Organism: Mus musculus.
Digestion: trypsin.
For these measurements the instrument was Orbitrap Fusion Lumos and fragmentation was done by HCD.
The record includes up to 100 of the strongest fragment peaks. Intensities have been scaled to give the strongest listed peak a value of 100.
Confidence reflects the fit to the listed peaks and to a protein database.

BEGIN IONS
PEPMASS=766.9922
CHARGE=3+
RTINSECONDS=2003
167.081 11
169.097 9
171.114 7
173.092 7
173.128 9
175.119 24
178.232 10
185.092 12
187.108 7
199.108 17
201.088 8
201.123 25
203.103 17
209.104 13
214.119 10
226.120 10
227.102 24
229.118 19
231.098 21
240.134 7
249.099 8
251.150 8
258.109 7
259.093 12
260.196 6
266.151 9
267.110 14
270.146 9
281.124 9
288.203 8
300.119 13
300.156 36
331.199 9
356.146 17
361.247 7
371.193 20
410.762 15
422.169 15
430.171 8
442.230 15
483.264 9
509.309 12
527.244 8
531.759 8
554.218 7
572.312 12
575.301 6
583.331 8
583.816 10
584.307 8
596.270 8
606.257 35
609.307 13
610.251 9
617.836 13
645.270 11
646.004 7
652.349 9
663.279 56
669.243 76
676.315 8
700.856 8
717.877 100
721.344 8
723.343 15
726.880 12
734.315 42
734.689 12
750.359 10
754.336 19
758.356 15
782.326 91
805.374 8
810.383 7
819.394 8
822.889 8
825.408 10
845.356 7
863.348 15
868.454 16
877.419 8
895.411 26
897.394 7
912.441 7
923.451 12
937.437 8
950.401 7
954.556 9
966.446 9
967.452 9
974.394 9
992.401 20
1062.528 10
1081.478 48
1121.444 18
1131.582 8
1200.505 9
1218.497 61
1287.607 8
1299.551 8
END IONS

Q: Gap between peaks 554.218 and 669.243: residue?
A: The match is aspartate (D): gap 115.025, residue mass 115.027.

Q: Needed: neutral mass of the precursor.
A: It comes to 2297.955 Da, via (m/z − 1.00728) × 3.

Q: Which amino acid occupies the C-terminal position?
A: It is lysine (K).

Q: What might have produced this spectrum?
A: HAAGC[+57.0215]GDIIADPEEEAGPSC[+57.0215]DK (prob. 99%)

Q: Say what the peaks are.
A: 422.169 is y3, 606.257 is y5, 663.279 is y6, 734.315 is y7, 863.348 is y8, 992.401 is y9, 1121.444 is y10, 1218.497 is y11, 209.104 is b2, 249.099 is b5 2+, 554.218 is b6, 669.243 is b7, 782.326 is b8, 895.411 is b9, 966.446 is b10, 1081.478 is b11, 645.270 is y6-H2O, 845.356 is y8-H2O, 974.394 is y9-H2O, 754.336 is a8, 226.120 is int AGP, 258.109 is int EAG, 300.156 is int IAD, 356.146 is int PEE, 967.452 is b10 M+1

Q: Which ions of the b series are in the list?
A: b2, b5, b6, b7, b8, b9, b10 and b11.

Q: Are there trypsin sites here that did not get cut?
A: None present.